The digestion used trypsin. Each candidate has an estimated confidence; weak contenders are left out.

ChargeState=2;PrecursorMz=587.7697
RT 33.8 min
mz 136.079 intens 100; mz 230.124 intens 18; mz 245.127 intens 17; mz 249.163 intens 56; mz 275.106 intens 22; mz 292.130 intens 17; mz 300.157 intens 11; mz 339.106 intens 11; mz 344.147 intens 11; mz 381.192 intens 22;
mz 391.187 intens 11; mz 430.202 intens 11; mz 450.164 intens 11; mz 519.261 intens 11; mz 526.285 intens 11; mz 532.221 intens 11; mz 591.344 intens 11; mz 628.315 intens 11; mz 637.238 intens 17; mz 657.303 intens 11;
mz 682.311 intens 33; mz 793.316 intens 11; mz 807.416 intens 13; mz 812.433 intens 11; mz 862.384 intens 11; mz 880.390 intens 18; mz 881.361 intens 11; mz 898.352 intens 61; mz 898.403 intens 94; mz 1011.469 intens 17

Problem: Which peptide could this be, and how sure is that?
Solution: YLSEYQESR (99%)

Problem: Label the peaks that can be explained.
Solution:
898.403,y7
249.163,a2
682.311,y5
880.390,y7-H2O
245.127,y2-NH3
1011.469,y8
391.187,y3
519.261,y4
881.361,y7-NH3

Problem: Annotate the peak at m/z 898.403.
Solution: That peak, m/z 898.403, is y7: the last 7 residues (SEYQESR), charge 1+.